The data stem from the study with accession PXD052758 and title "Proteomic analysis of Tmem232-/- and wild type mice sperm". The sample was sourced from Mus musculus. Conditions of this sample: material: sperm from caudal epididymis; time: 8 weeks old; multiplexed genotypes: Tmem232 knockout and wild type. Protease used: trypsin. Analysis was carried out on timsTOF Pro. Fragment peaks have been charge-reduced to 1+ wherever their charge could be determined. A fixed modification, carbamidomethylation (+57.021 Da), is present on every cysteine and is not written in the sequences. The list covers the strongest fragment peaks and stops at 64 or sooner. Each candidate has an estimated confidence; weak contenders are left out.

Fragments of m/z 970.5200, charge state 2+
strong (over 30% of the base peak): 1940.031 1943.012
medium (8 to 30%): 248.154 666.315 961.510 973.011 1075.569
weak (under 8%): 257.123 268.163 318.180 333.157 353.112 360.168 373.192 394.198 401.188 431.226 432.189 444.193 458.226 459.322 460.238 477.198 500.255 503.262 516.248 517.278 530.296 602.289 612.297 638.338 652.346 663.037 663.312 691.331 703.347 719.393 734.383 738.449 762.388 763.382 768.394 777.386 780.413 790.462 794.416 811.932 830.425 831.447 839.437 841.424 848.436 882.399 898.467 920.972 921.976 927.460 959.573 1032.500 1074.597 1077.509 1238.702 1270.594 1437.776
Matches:
1. VFANAYLSDLGGCIKALK | probable
Calculated mass: 1939.0237 Da | Precursor error: +0.9 ppm | Share of listed intensity explained: 43% | Backbone bonds with an ion: 7 of 17 | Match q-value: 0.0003 | Organism: Mus musculus
Peak labels: b3 = 318.180, y4 = 459.322, b5 = 503.262, b6 = 666.315, y13^2+ = 719.393, b7-17 = 762.388, y15^2+ = 811.932, b8-18 = 848.436, y17^2+ = 920.972, y9 = 959.573, p-18^2+ = 961.510, y10 = 1074.597, b10-17 = 1077.509, y13 = 1437.776, p = 1940.031